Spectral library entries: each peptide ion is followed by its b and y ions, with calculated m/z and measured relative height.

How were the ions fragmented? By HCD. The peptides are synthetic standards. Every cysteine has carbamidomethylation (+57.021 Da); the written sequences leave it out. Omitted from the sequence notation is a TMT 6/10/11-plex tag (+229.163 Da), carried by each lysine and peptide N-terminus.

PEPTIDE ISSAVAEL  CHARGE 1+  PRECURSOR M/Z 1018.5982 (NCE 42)
343.254 619 b1
430.286 589 b2
517.318 999 b3
588.355 699 b4
687.424 200 b5
758.461 60 b6
887.504 10 b7

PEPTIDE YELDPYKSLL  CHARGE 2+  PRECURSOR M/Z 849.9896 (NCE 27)
393.234 100 b1
522.276 150 b2
635.360 90 b3
684.384 160 b7^2
689.476 30 y4
727.900 130 b8^2
750.387 999 b4
784.442 320 b9^2
852.539 10 y5
949.592 749 y6
1010.503 20 b6
1064.619 50 y7
1177.703 50 y8
1306.746 30 y9

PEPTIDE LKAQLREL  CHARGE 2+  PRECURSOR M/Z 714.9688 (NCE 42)
132.102 40 y1
343.254 519 b1
417.246 200 y3
450.308 999 b4^2
506.850 360 b5^2
530.330 170 y4
543.845 60 y7^2
584.900 440 b6^2
649.421 180 b7^2
700.512 260 b2
729.425 320 y6
771.549 80 b3
899.608 190 b4
1012.692 120 b5
1086.683 220 y7

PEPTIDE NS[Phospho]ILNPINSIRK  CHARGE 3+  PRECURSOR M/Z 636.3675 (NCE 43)
266.692 50 y2^2
323.234 140 y3^2
344.213 969 b1
366.750 150 y4^2
376.276 999 y1
423.772 110 y5^2
480.314 40 y6^2
511.211 100 b2
528.840 709 y7^2
532.377 70 y2
585.861 420 y8^2
624.296 30 b3
642.404 340 y9^2
645.461 40 y3
698.945 190 y10^2
732.493 70 y4
737.380 110 b4
846.536 170 y5
851.423 210 b5
959.620 40 y6
1056.673 340 y7
1170.716 160 y8
1283.800 90 y9